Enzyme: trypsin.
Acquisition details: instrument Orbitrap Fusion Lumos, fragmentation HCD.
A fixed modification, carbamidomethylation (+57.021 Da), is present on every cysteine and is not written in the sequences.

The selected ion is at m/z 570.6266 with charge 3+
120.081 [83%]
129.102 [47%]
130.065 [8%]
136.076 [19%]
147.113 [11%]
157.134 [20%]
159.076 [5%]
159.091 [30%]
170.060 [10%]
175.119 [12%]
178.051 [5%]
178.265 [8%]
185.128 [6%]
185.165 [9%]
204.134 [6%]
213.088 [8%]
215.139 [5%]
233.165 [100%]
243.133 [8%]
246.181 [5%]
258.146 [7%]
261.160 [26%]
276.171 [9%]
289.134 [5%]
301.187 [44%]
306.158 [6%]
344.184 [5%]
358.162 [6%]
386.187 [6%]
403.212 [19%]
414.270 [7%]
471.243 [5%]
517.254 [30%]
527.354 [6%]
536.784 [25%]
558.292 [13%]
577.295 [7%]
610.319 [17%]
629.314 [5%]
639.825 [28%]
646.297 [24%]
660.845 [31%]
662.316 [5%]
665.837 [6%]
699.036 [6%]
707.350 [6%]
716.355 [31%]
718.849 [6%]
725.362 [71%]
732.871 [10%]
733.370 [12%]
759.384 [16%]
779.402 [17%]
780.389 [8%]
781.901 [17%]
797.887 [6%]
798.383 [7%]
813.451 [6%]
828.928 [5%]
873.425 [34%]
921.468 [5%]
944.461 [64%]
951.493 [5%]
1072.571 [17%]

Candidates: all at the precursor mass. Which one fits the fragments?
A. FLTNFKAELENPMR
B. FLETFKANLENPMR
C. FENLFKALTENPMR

B
Count of matched b and y ions: 10 for A, 16 for B and 7 for C.

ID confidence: 99%
Peak annotations: 120.081 imm(F) | 175.119 y(1) | 215.139 int. LE-CO | 233.165 a(2) | 243.133 int. LE | 261.160 b(2) | 276.171 int. FK | 289.134 y(2)-NH3 | 306.158 y(2) | 344.184 int. LET | 386.187 y(3)-NH3 | 403.212 y(3) | 517.254 y(4) | 536.784 y(9)++ | 610.319 y(10)++ | 646.297 y(5) | 660.845 y(11)++ | 716.355 y(12)-H2O++ | 725.362 y(12)++ | 759.384 y(6) | 781.901 y(13)++ | 873.425 y(7) | 944.461 y(8) | 951.493 b(8) | 1072.571 y(9)